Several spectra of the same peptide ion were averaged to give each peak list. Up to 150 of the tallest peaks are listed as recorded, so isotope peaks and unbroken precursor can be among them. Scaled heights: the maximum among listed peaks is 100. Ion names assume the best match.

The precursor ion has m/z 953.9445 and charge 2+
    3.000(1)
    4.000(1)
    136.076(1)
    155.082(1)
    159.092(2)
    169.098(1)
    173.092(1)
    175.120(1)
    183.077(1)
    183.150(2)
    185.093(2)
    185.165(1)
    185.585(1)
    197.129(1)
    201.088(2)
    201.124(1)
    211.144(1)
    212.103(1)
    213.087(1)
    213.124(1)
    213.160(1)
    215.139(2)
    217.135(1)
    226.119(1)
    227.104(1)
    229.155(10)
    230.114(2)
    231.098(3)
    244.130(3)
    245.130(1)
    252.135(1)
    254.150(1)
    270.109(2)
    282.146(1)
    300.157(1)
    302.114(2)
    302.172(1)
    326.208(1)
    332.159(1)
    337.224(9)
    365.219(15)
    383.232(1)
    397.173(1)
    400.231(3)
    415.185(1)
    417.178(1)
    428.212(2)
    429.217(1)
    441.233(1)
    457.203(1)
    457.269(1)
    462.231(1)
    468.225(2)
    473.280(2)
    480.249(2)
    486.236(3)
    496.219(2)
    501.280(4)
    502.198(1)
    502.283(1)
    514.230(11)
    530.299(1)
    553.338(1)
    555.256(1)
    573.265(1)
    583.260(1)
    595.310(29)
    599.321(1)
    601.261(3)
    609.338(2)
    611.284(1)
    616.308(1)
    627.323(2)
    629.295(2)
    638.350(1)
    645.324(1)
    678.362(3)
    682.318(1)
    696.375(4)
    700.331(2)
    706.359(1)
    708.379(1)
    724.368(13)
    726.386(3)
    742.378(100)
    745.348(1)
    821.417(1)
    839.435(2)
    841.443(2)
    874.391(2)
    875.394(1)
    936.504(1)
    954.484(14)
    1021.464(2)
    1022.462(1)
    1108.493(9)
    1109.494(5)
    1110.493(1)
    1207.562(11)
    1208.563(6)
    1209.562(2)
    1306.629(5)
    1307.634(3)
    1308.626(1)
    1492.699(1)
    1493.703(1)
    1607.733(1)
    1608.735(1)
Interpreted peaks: 175.120 -> y1, 400.231 -> y3, 501.280 -> y4, 616.308 -> y5, 745.348 -> y6, 874.391 -> y7, 1021.464 -> y8, 1108.493 -> y9, 1207.562 -> y10, 1306.629 -> y11, 1492.699 -> y12, 1607.733 -> y13, 201.088 -> b2, 300.157 -> b3, 415.185 -> b4, 601.261 -> b5, 700.331 -> b6, 183.077 -> b2-H2O, 282.146 -> b3-H2O, 397.173 -> b4-H2O, 682.318 -> b6-H2O, 173.092 -> a2, 573.265 -> a5, 159.092 -> W immonium, 502.283 -> y4 isotope, 875.394 -> y7 isotope, 1022.462 -> y8 isotope, 1109.494 -> y9 isotope, 1110.493 -> y9 2nd isotope, 1208.563 -> y10 isotope, 1209.562 -> y10 2nd isotope, 1307.634 -> y11 isotope, 1308.626 -> y11 2nd isotope, 1493.703 -> y12 isotope, 1608.735 -> y13 isotope
Sequence: EAVDWVVSFEEDTPQR - very strong
Modified residues: none
Elemental formula: C84H123N21O30
Theoretical neutral mass: 1905.8745 Da
Matched intensity: 22%
Taxon: Escherichia coli

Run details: Sampled organism(s): Escherichia coli. Fragmentation used: HCD.